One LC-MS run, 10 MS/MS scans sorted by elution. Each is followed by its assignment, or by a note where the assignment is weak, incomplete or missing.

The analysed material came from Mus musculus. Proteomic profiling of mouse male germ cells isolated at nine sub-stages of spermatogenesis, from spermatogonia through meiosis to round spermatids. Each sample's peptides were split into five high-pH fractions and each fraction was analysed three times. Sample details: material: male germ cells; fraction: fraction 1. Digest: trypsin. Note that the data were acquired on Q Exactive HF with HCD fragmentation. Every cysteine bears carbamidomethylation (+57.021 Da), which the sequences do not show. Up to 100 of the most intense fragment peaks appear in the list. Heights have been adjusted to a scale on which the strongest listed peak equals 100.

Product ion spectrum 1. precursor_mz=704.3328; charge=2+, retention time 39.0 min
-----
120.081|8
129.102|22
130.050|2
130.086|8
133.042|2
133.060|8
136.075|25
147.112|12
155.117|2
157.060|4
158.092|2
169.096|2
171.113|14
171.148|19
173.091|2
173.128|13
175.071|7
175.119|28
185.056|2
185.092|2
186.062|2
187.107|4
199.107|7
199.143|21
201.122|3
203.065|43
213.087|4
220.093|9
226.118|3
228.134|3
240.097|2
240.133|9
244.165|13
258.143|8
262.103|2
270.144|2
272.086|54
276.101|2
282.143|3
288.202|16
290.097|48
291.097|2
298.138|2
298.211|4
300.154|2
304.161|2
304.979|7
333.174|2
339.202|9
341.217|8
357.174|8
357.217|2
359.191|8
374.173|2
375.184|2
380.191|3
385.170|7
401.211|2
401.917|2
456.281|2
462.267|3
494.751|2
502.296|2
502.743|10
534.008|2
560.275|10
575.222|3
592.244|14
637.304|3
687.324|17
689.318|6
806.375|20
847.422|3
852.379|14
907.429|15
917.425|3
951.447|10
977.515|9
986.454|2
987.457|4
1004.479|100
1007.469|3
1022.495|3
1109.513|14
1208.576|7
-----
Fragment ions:
ion	m/z
y1	175.119
y2	304.161
y4	592.244
y6	806.375
y7	907.429
y8	1004.479
y8²⁺	502.743
b2	203.065
b3	290.097
y1-NH3	158.092
y4-NH3	575.222
y5-H2O	687.324
y8-H2O	986.454
y8-NH3	987.457
b2-H2O	185.056
b3-H2O	272.086
b4-H2O	385.170
a2	175.071
a3	262.103
int PT-CO	171.113
int SL-CO	173.128
int PT	199.107
int SL	201.122
int PTT-H2O	282.143
int PTT	300.154
imm(C(cam))	133.042
Match: SDSLPTTICQER at M+1 (prob. 99%)
Mods: only the fixed ones
Calculated monoisotopic mass: 1405.6507 Da
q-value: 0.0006

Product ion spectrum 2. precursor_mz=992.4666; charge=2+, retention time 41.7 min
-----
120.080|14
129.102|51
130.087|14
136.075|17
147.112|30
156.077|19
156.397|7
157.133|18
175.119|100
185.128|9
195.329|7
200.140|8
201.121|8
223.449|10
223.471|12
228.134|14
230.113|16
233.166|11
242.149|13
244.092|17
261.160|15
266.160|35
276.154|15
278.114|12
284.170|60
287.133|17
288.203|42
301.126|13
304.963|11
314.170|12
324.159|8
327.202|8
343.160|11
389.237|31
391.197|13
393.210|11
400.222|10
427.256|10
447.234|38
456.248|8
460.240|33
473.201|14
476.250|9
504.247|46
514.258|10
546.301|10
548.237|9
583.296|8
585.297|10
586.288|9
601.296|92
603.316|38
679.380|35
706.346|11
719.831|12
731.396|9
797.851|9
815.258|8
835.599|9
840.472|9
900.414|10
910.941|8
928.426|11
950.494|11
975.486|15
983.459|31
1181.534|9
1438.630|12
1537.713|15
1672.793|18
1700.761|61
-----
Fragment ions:
ion	m/z
y1	147.112
y2	284.170
y3	447.234
y4	546.301
y17²⁺	900.414
b2	185.128
b3	242.149
b5	400.222
b13	1181.534
b15	1438.630
b16	1537.713
b17	1700.761
y1-H2O	129.102
y1-NH3	130.087
y2-H2O	266.160
y10-NH3²⁺	601.296
a2	157.133
precursor-H2O²⁺	983.459
int AQS	287.133
imm(Y)	136.075
Match: AIGSASEGAQSSLQEVYHK, carrying a sodium ion in place of a proton (+21.982 Da) at an undetermined site (prob. 40%)

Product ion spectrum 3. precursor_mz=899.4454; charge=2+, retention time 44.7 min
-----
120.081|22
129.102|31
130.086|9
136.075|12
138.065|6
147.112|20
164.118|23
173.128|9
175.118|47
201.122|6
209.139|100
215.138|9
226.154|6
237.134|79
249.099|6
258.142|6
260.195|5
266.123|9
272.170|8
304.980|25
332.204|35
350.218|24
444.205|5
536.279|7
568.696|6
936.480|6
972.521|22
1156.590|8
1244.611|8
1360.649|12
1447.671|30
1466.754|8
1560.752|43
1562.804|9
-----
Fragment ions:
ion	m/z
y1	175.118
y4	536.279
y8	972.521
y12	1360.649
y13	1447.671
y14	1560.752
b2	237.134
b3	350.218
b3-H2O	332.204
a2	209.139
int IS-CO	173.128
int IS	201.122
int ISG	258.142
imm(F)	120.081
Match: HVISGSEDHSLVVFDR at M+1 (prob. 90%)
Mods: none
Calculated monoisotopic mass: 1795.8853 Da
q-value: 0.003

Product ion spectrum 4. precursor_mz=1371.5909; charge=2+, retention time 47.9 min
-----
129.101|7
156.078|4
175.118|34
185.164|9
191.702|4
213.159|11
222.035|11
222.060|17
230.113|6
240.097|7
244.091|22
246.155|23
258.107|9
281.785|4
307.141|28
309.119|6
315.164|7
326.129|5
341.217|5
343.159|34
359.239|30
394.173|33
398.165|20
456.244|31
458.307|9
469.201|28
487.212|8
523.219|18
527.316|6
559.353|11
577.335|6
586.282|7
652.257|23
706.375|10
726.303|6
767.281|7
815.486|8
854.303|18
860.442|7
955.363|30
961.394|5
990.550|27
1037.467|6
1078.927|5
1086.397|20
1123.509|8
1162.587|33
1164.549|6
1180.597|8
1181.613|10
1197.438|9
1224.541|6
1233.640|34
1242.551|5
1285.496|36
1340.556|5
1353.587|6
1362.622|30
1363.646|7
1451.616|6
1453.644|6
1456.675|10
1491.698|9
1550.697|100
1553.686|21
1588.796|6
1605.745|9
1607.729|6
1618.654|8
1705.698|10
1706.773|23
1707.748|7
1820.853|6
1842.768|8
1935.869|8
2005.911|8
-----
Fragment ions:
ion	m/z
y2	307.141
y3	394.173
y4	523.219
y5	652.257
y6	767.281
y7	854.303
y8	955.363
y9	1086.397
y11	1285.496
y14	1618.654
y15	1705.698
y16	1842.768
y23²⁺	1242.551
b2	258.107
b5	487.212
b6	586.282
b11	1123.509
b14	1456.675
y1-H2O	129.101
y10-NH3	1197.438
b2-H2O	240.097
b4-H2O	398.165
b5-H2O	469.201
a2	230.113
Match: EQSAAVANQHSSFVAQMTSDEESCK at M+1 (prob. 99%)
Mods: only the fixed ones
Calculated monoisotopic mass: 2740.1705 Da
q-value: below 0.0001

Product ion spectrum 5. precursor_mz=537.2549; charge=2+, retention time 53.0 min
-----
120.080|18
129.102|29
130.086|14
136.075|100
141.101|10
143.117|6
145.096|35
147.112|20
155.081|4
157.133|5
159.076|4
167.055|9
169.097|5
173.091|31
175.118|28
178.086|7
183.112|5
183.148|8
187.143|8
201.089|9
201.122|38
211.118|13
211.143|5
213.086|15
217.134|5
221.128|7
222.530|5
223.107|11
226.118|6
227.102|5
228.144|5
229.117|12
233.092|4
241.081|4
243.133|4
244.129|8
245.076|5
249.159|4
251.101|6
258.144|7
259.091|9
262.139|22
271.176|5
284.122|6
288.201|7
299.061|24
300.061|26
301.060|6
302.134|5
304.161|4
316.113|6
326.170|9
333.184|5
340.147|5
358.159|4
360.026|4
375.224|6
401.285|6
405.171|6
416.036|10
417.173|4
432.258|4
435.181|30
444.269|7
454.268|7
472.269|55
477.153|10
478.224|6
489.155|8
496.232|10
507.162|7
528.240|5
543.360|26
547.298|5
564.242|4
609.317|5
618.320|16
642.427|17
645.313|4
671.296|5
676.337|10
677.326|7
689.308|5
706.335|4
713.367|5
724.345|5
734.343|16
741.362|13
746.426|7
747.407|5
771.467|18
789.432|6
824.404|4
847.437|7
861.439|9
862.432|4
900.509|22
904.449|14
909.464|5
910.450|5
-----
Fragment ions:
ion	m/z
y1	147.112
y2	262.139
y3	375.224
y4	472.269
y6	724.345
y8	910.450
b2	251.101
b4	489.155
y1-H2O	129.102
y1-NH3	130.086
y2-H2O	244.129
y4-H2O	454.268
y6-H2O	706.335
b2-H2O	233.092
a2	223.107
int PLD	326.170
imm(Y)	136.075
Match: YSVDIPLDK, carrying an aluminium ion in place of three protons (+23.958 Da) at an undetermined site (prob. 90%)

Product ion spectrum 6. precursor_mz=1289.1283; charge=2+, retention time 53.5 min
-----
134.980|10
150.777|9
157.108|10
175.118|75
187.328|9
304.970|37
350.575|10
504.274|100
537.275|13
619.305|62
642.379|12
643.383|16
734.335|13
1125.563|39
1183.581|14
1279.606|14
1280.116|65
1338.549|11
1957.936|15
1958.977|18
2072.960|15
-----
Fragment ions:
ion	m/z
y1	175.118
y4	504.274
y5	619.305
y6	734.335
y20²⁺	1125.563
b18	1957.936
b19	2072.960
y1-H2O	157.108
precursor-H2O²⁺	1279.606
precursor-NH3²⁺	1280.116
Match: NPDRPTHLSLVSAPEVEDDSLER at M+1 (prob. 60%)

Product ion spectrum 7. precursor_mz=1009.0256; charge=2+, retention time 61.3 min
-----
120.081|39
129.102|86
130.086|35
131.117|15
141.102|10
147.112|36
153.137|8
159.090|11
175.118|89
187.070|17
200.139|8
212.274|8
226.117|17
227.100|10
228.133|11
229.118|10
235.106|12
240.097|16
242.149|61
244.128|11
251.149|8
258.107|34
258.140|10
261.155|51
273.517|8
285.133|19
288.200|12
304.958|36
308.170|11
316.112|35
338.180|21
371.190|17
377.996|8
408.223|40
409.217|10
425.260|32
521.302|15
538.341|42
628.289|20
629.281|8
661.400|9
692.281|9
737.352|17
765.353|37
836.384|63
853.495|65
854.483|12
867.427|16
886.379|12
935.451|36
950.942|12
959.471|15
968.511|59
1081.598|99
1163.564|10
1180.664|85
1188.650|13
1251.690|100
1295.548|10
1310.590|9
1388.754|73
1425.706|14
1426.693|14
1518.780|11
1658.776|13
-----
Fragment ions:
ion	m/z
y1	175.118
y2	288.200
y3	425.260
y4	538.341
y7	853.495
y8	968.511
y9	1081.598
y10	1180.664
y11	1251.690
y12	1388.754
b2	242.149
b3	371.190
b5	628.289
b6	765.353
b7	836.384
b8	935.451
b10	1163.564
a6	737.352
int LD	229.118
int QE-H2O	240.097
int LH	251.149
int QE	258.107
int HAV	308.170
Match: LQEQEHAVLDSVELHLR at M+1 (prob. 99%)
Mods: none
Calculated monoisotopic mass: 2015.0436 Da
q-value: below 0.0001

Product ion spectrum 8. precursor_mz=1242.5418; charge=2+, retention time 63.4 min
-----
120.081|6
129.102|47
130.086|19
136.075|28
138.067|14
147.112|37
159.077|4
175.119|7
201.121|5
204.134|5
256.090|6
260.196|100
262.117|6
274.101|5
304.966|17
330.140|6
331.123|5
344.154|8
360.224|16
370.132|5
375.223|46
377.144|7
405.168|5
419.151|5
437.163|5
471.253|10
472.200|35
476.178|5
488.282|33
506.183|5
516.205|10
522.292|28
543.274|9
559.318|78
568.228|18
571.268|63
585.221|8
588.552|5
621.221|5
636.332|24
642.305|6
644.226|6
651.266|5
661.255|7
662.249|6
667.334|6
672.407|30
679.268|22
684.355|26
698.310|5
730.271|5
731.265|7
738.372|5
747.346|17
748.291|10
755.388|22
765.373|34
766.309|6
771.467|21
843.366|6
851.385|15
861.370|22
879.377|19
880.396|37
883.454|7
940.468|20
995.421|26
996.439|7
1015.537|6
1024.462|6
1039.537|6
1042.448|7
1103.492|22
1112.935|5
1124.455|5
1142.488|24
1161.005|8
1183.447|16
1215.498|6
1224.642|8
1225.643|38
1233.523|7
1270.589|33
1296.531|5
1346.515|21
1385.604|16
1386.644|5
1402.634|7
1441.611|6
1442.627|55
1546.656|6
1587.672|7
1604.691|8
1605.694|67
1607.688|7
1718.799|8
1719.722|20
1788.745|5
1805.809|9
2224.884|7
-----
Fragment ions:
ion	m/z
y1	147.112
y2	260.196
y3	375.223
y4	522.292
y5	636.332
y6	765.373
y7	880.396
y8	995.421
y9	1142.488
y10	1270.589
y11	1385.604
y12	1442.627
y13	1605.694
y14	1718.799
y15	1805.809
y18²⁺	1024.462
y20²⁺	1103.492
y21²⁺	1161.005
b4	437.163
b7	679.268
b8	766.309
b9	879.377
b10	1042.448
b15	1604.691
b16	1719.722
b20	2224.884
b20²⁺	1112.935
y1-H2O	129.102
y1-NH3	130.086
y14-NH3²⁺	851.385
b4-H2O	419.151
b5-H2O	476.178
b7-H2O	661.255
b7-NH3	662.249
b8-H2O	748.291
b9-H2O	861.370
b15-NH3	1587.672
a7	651.266
precursor-H2O²⁺	1233.523
int GT	159.077
int SI	201.121
int N(+0.98)GT-H2O	256.090
int NF	262.117
int N(+0.98)GT	274.101
int GGQS	330.140
int N(+0.98)GTG	331.123
int TGGQ	344.154
int NFD	377.144
int DENF	506.183
imm(F)	120.081
imm(Y)	136.075
Match: YN(+0.98)GTGGQSIYGDKFDDENFDLK (prob. 99%)
Mods: deamidation on N2
Calculated monoisotopic mass: 2483.0765 Da
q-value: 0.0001

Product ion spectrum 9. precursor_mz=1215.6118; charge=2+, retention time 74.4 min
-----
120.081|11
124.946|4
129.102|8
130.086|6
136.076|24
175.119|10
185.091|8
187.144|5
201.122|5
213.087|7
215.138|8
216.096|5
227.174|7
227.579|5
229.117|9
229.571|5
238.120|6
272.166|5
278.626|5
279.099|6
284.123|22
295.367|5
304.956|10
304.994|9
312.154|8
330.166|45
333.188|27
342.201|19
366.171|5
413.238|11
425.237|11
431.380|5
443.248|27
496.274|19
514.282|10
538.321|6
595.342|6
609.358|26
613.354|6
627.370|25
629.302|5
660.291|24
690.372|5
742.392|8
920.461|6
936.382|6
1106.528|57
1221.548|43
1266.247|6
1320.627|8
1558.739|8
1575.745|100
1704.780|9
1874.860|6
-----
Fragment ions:
ion	m/z
y7	690.372
y9	920.461
y11	1106.528
y12	1221.548
y13	1320.627
y16	1575.745
y17	1704.780
b2	215.138
b3	330.166
b4	443.248
b6	627.370
y1-H2O	129.102
y1-NH3	130.086
y16-NH3	1558.739
b3-H2O	312.154
b4-H2O	425.237
b5-H2O	538.321
b6-H2O	609.358
a2	187.144
int TV	201.122
int LL	227.174
int LD	229.117
int EPG	284.123
int LDL	342.201
int DLLA	413.238
Match: TLDLLAVEPGTVN(+0.98)GETENSTAGLK (prob. 90%)
Mods: deamidation on N13
Calculated monoisotopic mass: 2429.2173 Da
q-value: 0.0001

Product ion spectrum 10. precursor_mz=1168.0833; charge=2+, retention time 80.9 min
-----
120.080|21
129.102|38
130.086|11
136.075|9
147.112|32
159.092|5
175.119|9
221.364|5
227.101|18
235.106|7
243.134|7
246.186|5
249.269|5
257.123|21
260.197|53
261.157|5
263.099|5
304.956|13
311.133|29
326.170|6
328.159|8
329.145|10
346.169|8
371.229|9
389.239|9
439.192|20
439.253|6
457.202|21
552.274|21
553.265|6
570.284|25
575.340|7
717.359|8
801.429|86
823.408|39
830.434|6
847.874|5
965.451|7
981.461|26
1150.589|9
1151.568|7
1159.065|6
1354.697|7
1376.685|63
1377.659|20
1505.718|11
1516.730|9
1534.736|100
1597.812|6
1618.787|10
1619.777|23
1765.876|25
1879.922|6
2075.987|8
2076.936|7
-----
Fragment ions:
ion	m/z
y1	147.112
y2	260.197
y3	389.239
y5	575.340
y7	801.429
y10	1150.589
y12	1376.685
y13	1505.718
y14	1618.787
y15	1765.876
b3	329.145
b4	457.202
b5	570.284
b6	717.359
b7	830.434
b13	1534.736
b18	2075.987
y1-H2O	129.102
y1-NH3	130.086
y3-H2O	371.229
b3-H2O	311.133
b4-H2O	439.192
b5-H2O	552.274
b5-NH3	553.265
b13-H2O	1516.730
precursor-H2O²⁺	1159.065
int EP	227.101
int LE	243.134
int QQ	257.123
int LF	261.157
int PEV	326.170
int AQQ	328.159
int PEVL	439.253
imm(F)	120.080
Match: EAQQLFLEPEVLDPESVELK and a sodium ion in place of a proton (+21.982 Da), position not fixed by the fragments (prob. 90%)